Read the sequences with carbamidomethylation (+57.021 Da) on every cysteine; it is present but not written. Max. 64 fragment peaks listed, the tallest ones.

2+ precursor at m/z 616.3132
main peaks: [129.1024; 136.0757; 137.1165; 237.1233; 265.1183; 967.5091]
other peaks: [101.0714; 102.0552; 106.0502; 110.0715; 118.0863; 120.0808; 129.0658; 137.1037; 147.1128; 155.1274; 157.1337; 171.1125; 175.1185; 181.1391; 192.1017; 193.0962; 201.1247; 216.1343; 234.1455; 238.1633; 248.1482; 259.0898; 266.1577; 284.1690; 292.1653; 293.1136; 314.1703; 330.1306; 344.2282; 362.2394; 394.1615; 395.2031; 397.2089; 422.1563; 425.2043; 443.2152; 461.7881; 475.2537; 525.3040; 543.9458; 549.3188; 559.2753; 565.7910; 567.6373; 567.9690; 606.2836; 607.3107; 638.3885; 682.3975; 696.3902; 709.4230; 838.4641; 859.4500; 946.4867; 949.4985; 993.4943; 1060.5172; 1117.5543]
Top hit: TYEEALYKSK
Confidence in the match: 99%
Competing matches: none
Calculated monoisotopic mass: 1230.6132 Da
Precursor error: -1.1 ppm
Backbone bonds with an ion: 9 of 9
From protein: Anterior gradient protein 2 homolog (AGR2, O95994)
Residues: 57-66
Neutral mass: 1230.612 Da
Order not shown by the fragments: none
Peak annotations:
102.0552	immonium E
129.1024	y1-H2O
136.0757	immonium Y
147.1128	y1
216.1343	y2-H2O
234.1455	y2
237.1233	a2
265.1183	b2
292.1653	int. YK
293.1136	int. YE
314.1703	int. EAL
330.1306	int. EEA
344.2282	y3-H2O
362.2394	y3
394.1615	b3
422.1563	int. YEE
443.2152	int. EEAL
475.2537	y8-H2O 2+
525.3040	y4
565.7910	y9 2+
607.3107	precursor-H2O 2+
638.3885	y5
709.4230	y6
838.4641	y7
949.4985	y8-H2O
967.5091	y8

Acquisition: The sample material stems from Homo sapiens. The sample: strain: MCF-7; material: cell lysate; method: SILAC, Q Exactive; silac pair: MCF-7 vs MCF-7 control. Fragmentation: HCD.